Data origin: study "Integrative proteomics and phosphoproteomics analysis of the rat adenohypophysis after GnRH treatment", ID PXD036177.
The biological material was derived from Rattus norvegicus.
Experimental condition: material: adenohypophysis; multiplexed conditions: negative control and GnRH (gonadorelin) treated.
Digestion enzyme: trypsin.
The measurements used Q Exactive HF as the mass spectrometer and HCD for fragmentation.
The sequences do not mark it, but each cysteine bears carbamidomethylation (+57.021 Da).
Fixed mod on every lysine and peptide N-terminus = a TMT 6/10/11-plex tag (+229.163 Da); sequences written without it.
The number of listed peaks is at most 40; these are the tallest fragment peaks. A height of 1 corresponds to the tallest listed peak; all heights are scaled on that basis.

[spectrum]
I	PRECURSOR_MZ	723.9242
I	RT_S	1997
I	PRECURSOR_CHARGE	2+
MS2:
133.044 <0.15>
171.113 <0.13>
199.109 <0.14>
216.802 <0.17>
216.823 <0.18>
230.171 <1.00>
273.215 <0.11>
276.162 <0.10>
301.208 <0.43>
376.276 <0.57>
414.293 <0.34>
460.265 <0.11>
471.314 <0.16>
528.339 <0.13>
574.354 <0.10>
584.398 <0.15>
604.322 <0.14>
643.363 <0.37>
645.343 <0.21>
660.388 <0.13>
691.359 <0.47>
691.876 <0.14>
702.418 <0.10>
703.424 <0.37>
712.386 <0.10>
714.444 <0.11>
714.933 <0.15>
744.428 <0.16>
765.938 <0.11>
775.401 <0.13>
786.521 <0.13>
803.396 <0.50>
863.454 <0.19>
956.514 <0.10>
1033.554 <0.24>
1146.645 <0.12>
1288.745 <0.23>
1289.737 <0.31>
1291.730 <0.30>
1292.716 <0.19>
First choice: AIGICPTEK [firm]
Modifications: only the fixed ones
Theoretical neutral mass: 1445.8318 Da
Measured neutral mass: 1445.834 Da
Order not fixed by the main ion series: P6-E8
Labelled peaks:
mz,ion
376.276,y1
703.424,y4
863.454,y5
1033.554,y7
1146.645,y8
301.208,b1
414.293,b2
471.314,b3
584.398,b4
744.428,b5
273.215,a1
133.044,imm. C(cam)
230.171,tag ion